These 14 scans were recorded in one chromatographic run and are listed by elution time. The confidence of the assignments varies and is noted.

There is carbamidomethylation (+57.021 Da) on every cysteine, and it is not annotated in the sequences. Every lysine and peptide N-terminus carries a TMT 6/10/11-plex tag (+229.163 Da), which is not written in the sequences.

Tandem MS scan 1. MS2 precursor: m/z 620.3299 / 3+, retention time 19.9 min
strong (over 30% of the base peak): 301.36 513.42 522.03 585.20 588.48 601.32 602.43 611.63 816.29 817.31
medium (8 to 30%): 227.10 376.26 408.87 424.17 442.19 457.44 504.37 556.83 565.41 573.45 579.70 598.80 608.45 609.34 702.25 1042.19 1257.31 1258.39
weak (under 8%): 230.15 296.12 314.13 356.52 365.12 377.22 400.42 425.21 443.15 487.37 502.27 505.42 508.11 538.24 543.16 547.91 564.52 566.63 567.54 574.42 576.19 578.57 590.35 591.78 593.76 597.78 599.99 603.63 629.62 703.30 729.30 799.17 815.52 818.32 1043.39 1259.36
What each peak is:
- 376.26: y1+ +K
- 504.37: y2+ +Q
- 601.32: y3+ +P
- 301.36: y3++
- 729.30: y4+ +Q
- 365.12: y4++
- 573.45: b3+ +SQQ
- 702.25: b4+ +E
- 457.44: b6++ +NP
- 565.41: b8++ +ES
- 1257.31: b9+ +Q
- 408.87: y5++ or b5++
- 522.03: y7++ or b7++
- 816.29: y5+ or b5+
- 1042.19: b7+ or y7+
- 377.22: y1+ iso1
- 505.42: y2+ iso1
- 574.42: b3+ iso1
- 602.43: y3+ iso1
- 703.30: b4+ iso1
Likeliest peptide: SQQENPESQPQK at M+1
How sure: fairly high, 90%

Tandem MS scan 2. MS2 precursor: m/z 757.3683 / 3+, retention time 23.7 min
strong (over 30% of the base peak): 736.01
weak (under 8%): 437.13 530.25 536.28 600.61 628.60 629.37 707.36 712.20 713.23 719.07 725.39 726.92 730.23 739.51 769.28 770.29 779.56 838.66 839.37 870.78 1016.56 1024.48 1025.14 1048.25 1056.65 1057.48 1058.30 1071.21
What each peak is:
- 712.20: y8+
- 769.28: y9+ +G
- 870.78: y19++
- 530.25: b3+ +QGD
- 1048.25: b21++
- 725.39: b5-H2O+
- 713.23: y8+ iso1
- 770.29: y9+ iso1
Likeliest peptide: QGDRGEAGAQGPM[Oxidation]GPSGPAGAR at M+1
How sure: low, 60%
Other candidates: anything else - low, 40%

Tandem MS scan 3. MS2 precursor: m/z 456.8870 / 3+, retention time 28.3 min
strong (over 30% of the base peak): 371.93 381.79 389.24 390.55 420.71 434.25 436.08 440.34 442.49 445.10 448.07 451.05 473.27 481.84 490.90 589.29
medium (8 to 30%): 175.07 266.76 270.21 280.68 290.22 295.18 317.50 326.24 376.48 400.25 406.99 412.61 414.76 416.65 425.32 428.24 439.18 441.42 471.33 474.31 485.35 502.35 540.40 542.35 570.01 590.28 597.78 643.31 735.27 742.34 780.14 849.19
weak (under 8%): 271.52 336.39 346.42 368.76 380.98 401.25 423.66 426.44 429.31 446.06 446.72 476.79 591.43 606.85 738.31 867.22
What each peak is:
- 175.07: y1+ +R
- 290.22: y2+ +N[Deamidated]
- 389.24: y3+ +V
- 502.35: y4+ +L
- 589.29: y5+ +S
- 295.18: y5++
- 390.55: b4++
- 867.22: b5+ +S
- 434.25: b5++
- 540.40: b7++ +LV
- 597.78: b8++ +N[Deamidated]
- 381.79: b4-H2O++
- 425.32: b5-H2O++
- 451.05: precursor-H2O+++
- 590.28: y5+ iso1
Likeliest peptide: CCTESLVN[Deamidated]R
How sure: high, 99%
Precursor error: +1.1 ppm

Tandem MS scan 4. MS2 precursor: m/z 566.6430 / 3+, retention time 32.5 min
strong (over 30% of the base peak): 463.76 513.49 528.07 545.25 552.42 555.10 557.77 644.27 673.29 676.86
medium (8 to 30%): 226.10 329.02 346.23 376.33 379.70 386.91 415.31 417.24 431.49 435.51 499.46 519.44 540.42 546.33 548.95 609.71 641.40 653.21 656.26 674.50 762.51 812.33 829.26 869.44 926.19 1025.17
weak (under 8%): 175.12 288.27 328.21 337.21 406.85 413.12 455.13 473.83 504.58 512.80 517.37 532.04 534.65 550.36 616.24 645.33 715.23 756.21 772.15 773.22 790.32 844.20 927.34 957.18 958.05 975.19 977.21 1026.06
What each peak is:
- 175.12: y1+ +R
- 513.49: y4+ +PR[Dimethyl]G
- 641.40: y6+ +GA
- 812.33: y9+ +GGG
- 406.85: y9++
- 869.44: y10+ +G
- 435.51: y10++
- 463.76: y11++ +G
- 656.26: y16++
- 715.23: b6+
- 386.91: b7++ +G
- 829.26: b8+ +G
- 415.31: b8++
- 557.77: b13++
- 762.51: b17++
- 417.24: a3+
Likeliest peptide: GTGRGGGGGGGGGAPR[Dimethyl]GR
How sure: medium, 80%
Other candidates: anything else - very low, 20%

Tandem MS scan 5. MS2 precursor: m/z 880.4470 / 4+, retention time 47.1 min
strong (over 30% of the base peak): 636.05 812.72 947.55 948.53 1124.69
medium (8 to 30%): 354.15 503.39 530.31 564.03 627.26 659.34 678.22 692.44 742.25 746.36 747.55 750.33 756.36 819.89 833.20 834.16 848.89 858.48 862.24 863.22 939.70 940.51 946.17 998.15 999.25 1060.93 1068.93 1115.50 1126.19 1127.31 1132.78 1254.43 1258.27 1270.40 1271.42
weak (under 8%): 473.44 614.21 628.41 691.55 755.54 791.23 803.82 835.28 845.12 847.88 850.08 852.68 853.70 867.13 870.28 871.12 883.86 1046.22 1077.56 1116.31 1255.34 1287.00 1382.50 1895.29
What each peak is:
- 530.31: y5+
- 659.34: y6+ +E
- 746.36: y7+ +S
- 833.20: y8+ +S
- 946.17: y9+ +L
- 473.44: y9++
- 1270.40: y12+ +PQV
- 636.05: y12++
- 812.72: y15++ +PQQ
- 940.51: y17++ +QQ
- 1068.93: y19++ +QQ
- 1132.78: y20++ +Q
- 614.21: b3+ +QQQ
- 742.25: b4+ +Q
- 870.28: b5+ +Q
- 998.15: b6+ +Q
- 1126.19: b7+ +Q
- 1254.43: b8+ +Q
- 1382.50: b9+ +Q
- 819.89: b11++ +QQ
- 883.86: b12++ +Q
- 1060.93: b15++ +QPQ
- 1124.69: b16++ +Q
- 1115.50: b16-H2O++
- 747.55: y7+ iso1
- 999.25: b6+ iso1
- 1127.31: b7+ iso1
- 1255.34: b8+ iso1
Likeliest peptide: QQQQQQQQQQQQQPQQPQVLSSEGGQLR at M+1
How sure: low, 50%
Other candidates: QQQQQQQQQQQQQ[Deamidated]PQQPQVLSSEGGQLR - very low, 5%; QQQQQQ[Deamidated]QQQQQQQPQQPQVLSSEGGQLR - very low, 5%; anything else - low, 40%

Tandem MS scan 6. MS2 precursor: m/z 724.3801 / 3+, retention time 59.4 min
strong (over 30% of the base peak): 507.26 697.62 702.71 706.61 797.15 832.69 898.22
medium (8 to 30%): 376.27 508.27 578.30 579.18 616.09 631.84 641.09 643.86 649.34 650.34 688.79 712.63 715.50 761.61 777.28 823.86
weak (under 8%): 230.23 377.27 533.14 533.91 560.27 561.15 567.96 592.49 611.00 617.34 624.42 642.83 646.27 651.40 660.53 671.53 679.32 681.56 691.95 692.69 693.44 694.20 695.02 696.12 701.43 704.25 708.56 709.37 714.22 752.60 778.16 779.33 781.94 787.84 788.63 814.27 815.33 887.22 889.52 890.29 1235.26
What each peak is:
- 376.27: y1+ +K
- 507.26: y2+ +M
- 578.30: y3+ +A
- 649.34: y4+ +A
- 777.28: y5+ +Q
- 533.91: b8++
- 641.09: b10++ +SQ
- 697.62: b11++ +I
- 761.61: b12++ +Q
- 797.15: b13++ +A
- 832.69: b14++ +A
- 898.22: b15++ +M
- 560.27: y3-H2O+
- 688.79: b11-H2O++
- 823.86: b14-H2O++
- 889.52: b15-H2O++
- 377.27: y1+ iso1
- 508.27: y2+ iso1
- 579.18: y3+ iso1
- 650.34: y4+ iso1
- 778.16: y5+ iso1
Likeliest peptide: QAYTGNN[Deamidated]SSQIQAAMK
How sure: very low, 35%
Other candidates: QAYTGN[Deamidated]NSSQIQAAMK - very low, 30%; QAYTGNNSSQIQAAMK at M+1 - very low, 15%; QAYTGNNSSQ[Deamidated]IQAAMK - very low, 10%
Protein's organism: Homo sapiens

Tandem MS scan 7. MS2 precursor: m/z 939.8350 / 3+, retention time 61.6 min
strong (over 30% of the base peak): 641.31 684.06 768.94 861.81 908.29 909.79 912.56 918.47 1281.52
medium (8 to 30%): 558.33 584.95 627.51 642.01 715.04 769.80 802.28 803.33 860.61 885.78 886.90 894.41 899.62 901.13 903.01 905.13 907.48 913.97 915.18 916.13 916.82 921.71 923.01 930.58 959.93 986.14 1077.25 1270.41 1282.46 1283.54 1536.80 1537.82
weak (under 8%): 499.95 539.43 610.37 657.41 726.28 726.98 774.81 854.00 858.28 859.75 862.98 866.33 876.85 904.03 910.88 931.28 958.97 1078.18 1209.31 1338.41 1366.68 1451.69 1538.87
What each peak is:
- 858.28: y8+
- 915.18: y9+ +G
- 986.14: y10+ +A
- 684.06: y14++
- 768.94: y16++ +P[Oxidation]G
- 854.00: y18++ +GL
- 958.97: y20++ +PP[Oxidation]
- 499.95: b6++
- 584.95: b8++ +P[Oxidation]G
- 1281.52: b9+ +L
- 641.31: b9++
- 1451.69: b11+ +P[Oxidation]G
- 726.28: b11++
- 774.81: b12++ +P
- 859.75: b14++ +P[Oxidation]G
- 916.82: b15++ +I
- 907.48: b15-H2O++
- 1282.46: b9+ iso1
Likeliest peptide: KGEAGPP[Oxidation]GLP[Oxidation]GPP[Oxidation]GIAGPQGSQGER
How sure: very low, 35%
Other candidates: anything else - medium, 65%

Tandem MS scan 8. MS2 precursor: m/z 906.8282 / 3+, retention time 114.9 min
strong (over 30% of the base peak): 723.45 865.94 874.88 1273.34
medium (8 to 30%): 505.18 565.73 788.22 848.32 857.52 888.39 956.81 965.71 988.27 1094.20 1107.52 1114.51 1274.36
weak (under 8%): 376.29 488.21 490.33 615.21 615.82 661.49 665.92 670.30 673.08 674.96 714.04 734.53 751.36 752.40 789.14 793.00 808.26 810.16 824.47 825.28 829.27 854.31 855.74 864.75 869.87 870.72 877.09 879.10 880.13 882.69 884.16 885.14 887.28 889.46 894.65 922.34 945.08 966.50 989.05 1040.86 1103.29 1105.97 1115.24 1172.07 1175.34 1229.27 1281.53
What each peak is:
- 505.18: y2+ +EK
- 788.22: y5+ +PAD
- 988.27: y7+ +LS
- 1103.29: y8+ +D
- 1273.34: y10+ +GL
- 565.73: b6++
- 723.45: b9++ +VTN[Deamidated]
- 808.26: b11++ +GL
- 865.94: b12++ +D
- 922.34: b13++ +L
- 965.71: b14++ +S
- 1107.52: b17++ +PAD
- 956.81: b14-H2O++
- 789.14: y5+ iso1
- 1274.36: y10+ iso1
Likeliest peptide: EEEKGVVTN[Deamidated]GLDLSPADEK
How sure: fairly high, 95%
Precursor error: +1.8 ppm; Protein's organism: Homo sapiens

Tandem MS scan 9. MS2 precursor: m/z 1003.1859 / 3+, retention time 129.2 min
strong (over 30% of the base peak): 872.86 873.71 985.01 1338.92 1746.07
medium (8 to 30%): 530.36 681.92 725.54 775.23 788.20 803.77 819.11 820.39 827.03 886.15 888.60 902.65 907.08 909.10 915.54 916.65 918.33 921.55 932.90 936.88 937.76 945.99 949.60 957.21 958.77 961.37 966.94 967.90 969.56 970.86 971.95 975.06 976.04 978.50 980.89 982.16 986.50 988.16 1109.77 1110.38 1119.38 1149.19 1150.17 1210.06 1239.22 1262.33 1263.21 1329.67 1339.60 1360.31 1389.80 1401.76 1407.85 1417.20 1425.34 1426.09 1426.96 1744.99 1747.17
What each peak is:
- 530.36: y4+
- 819.11: y6+ +CE
- 681.92: y9++ +GKE
- 775.23: y11++ +VS
- 872.86: y13++ +PV
- 986.50: y15++ +NI
- 1110.38: y17++ +SC
- 1210.06: y19++ +TV
- 1338.92: y21++ +PC
- 788.20: b5+
- 1149.19: b8+ +SCN
- 1262.33: b9+ +I
- 1239.22: b18++
- 1360.31: b20++ +EI
- 1150.17: b8+ iso1
Likeliest peptide: TPCTVSCNIPVVSGKECEEIIR at M+1
How sure: fairly high, 90%
Protein's organism: Homo sapiens

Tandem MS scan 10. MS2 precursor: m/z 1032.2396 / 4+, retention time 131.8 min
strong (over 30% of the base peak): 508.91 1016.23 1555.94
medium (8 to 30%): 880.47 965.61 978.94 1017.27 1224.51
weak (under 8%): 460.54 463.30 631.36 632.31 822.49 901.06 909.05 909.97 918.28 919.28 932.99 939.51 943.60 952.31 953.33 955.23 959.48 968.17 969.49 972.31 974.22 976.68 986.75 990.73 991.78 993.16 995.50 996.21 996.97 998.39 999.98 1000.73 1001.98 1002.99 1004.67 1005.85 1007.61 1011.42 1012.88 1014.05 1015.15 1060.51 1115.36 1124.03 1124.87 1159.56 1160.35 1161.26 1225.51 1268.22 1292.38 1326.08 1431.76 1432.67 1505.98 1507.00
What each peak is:
- 463.30: y2+ +SK
- 822.49: y5+ +EDD
- 939.51: y15++
- 880.47: b11++
- 1060.51: b15++
- 1224.51: b18++ +QAE
- 1268.22: b19++ +S
- 508.91: y7++ or b7++
- 1016.23: y7+ or b7+
Likeliest peptide: AVSDWIDEQEKGSSEQAESDNMDVPPEDDSK at M+1
How sure: fairly high, 85%
Other candidates: anything else - very low, 15%
Protein's organism: Homo sapiens

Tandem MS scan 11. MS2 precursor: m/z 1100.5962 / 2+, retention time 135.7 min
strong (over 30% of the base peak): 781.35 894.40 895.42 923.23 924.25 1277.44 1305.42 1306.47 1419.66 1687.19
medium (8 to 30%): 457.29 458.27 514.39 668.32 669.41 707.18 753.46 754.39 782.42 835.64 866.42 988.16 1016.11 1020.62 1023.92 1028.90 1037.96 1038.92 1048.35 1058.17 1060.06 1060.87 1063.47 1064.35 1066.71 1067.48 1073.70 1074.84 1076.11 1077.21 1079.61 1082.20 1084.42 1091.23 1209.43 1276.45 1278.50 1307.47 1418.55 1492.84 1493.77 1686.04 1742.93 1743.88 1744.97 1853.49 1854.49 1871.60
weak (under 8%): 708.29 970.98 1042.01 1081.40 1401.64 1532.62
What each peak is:
- 707.18: y7+
- 923.23: y9+ +SE
- 1305.42: y13+
- 1418.55: y14+ +L
- 1742.93: y18+
- 457.29: b2+ +VQ
- 514.39: b3+ +G
- 668.32: b5+ +PG
- 781.35: b6+ +I
- 894.40: b7+ +L
- 1048.35: b9+ +PG
- 1276.45: b11+ +LD
- 1492.84: b13+ +SE
- 1401.64: y14-NH3+
- 753.46: a6+
- 866.42: a7+
- 1020.62: a9+
- 1091.23: precursor-H2O++
- 458.27: b2+ iso1
- 669.41: b5+ iso1
- 708.29: y7+ iso1
- 782.42: b6+ iso1
- 895.42: b7+ iso1
Likeliest peptide: VQGPGILPGLDSESASSSIR at M+1
How sure: fairly high, 90%
Protein's organism: Homo sapiens

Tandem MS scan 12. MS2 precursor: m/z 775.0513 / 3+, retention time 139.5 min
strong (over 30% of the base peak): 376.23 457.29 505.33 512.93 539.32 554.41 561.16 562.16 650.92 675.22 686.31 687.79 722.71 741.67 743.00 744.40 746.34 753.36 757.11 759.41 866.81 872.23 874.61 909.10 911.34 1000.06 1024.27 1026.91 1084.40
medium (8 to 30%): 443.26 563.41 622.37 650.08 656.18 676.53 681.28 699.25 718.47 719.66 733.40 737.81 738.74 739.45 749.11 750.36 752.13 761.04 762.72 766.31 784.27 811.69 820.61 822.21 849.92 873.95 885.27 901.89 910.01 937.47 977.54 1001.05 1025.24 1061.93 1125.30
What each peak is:
- 675.22: y6+
- 822.21: y7+ +F
- 909.10: y8+ +S
- 650.08: y11++ +TCE
- 885.27: y15++
- 457.29: b2+ +IN
- 554.41: b3+ +P
- 911.34: b6+ +PPY
- 977.54: b15++
- 1026.91: b16++ +V
- 1084.40: b17++ +D
Likeliest peptide: INPPPYLTCESFPHAVDH
How sure: high, 99%
Precursor error: +0.6 ppm; Protein's organism: Homo sapiens; Specificity: one end was not made by the enzyme

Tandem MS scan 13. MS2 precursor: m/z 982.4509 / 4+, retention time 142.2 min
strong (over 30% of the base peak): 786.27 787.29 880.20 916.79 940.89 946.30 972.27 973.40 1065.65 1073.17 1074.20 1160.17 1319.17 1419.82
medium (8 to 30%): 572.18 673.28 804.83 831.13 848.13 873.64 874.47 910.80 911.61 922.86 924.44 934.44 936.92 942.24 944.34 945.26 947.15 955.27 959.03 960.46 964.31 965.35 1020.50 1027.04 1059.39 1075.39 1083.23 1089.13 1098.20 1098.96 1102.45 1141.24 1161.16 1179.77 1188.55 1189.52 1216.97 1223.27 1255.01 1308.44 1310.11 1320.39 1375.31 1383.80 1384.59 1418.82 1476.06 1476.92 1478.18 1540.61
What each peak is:
- 848.13: y7+
- 1089.13: y9+ +LQ
- 1160.17: y10+ +A
- 1074.20: y16++
- 1102.45: y17++ +G
- 1188.55: y19++ +GD
- 1478.18: y24++
- 572.18: b3+ +DNL
- 673.28: b4+ +T
- 786.27: b5+ +L
- 972.27: b6+ +W
- 1073.17: b7+ +T
- 1319.17: b19++
- 1419.82: b21++ +EA
- 1476.06: b22++ +L
- 959.03: y8-NH3+
- 946.30: b15-H2O++
- 955.27: b15++ or b6-NH3+
- 1383.80: y22++ or b20++
- 787.29: b5+ iso1
- 1161.16: y10+ iso1
Likeliest peptide: DNLTLWTSDM[Oxidation]Q[Deamidated]GDGEEQNKEALQDVEDENQ
How sure: very low, 30%
Other candidates: DN[Deamidated]LTLWTSDM[Oxidation]QGDGEEQNKEALQDVEDENQ - very low, 20%; DNLTLWTSDM[Oxidation]QGDGEEQN[Deamidated]KEALQDVEDENQ - very low, 10%; anything else - low, 40%
Too few site-determining ions to place the modification firmly.

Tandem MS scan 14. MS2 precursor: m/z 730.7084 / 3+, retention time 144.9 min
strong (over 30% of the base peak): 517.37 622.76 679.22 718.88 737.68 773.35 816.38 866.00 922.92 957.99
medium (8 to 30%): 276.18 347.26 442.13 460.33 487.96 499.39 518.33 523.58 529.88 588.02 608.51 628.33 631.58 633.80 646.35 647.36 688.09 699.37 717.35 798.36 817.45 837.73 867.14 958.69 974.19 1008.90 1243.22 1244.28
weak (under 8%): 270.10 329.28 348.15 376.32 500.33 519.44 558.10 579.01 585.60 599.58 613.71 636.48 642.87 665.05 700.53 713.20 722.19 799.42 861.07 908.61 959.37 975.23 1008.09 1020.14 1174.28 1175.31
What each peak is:
- 276.18: y2+ +TR
- 347.26: y3+ +A
- 460.33: y4+ +L
- 517.37: y5+ +G
- 646.35: y6+ +E
- 717.35: y7+ +A
- 816.38: y8+ +V
- 974.19: b7+
- 487.96: b7++
- 588.02: b9++ +AE
- 631.58: b10++ +S
- 688.09: b11++ +L
- 737.68: b12++ +V
- 773.35: b13++ +A
- 837.73: b14++ +E
- 866.00: b15++ +G
- 922.92: b16++ +L
- 957.99: b17++ +A
- 1008.90: b18++ +T
- 329.28: y3-H2O+
- 628.33: y6-H2O+
- 699.37: y7-H2O+
- 798.36: y8-H2O+
- 518.33: y5+ iso1
- 647.36: y6+ iso1
- 817.45: y8+ iso1
- 975.23: b7+ iso1
Likeliest peptide: DTN[Deamidated]GENIAESLVAEGLATR
How sure: fairly high, 85%
Other candidates: DTNGEN[Deamidated]IAESLVAEGLATR - very low, 10%
Too few site-determining ions to place the modification firmly.
Precursor error: +0.9 ppm; Protein's organism: Homo sapiens

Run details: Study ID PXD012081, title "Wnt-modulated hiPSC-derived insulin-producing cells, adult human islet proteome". Species sampled: Homo sapiens. Recorded for this sample: run type: fraction series; material: hiPSC-derived pancreatic endocrine cells and adult pancreatic islets (mixed in TMT pool); extract: basic pH reversed-phase peptide fraction. Digestion of the proteins employed trypsin. How were the spectra acquired? On Orbitrap Fusion, using CID. Expect fragment mass errors of up to 0.5 m/z.